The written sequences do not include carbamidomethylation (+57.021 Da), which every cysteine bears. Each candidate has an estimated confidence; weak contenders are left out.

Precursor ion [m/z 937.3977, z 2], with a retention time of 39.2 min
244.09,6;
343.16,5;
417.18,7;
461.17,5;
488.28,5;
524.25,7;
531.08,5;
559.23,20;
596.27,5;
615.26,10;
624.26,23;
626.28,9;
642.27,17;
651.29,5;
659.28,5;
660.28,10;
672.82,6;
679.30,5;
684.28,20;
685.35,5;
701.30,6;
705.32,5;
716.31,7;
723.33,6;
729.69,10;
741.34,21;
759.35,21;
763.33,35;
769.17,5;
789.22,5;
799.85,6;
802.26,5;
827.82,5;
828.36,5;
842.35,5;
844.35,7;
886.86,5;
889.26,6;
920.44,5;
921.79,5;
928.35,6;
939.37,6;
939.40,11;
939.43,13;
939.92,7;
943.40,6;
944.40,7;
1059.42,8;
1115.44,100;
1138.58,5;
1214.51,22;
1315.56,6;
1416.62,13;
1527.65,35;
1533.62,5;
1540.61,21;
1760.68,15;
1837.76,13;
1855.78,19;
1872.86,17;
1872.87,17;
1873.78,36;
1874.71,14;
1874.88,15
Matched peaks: y4 at 524.25, y5 at 684.28, y7 at 842.35, y8 at 943.40, y10 at 1115.44, y11 at 1214.51, y12 at 1315.56, y13 at 1416.62, b2 at 244.09, b3 at 343.16, b5 at 559.23, b6 at 660.28, b7 at 759.35, b6-H2O at 642.27, b7-H2O at 741.34
Putative IDs:
1. DQVDTTVGDTASCAYDR [99%]
Mods: only the fixed ones | Formula: C74H116N22O33S | Bond coverage: 10 of 16

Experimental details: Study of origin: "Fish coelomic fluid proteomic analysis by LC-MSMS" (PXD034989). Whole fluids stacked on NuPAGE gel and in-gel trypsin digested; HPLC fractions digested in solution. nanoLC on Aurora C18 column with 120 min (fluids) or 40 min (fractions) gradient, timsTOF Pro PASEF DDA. The peptides result from digestion with trypsin. Run on timsTOF Pro.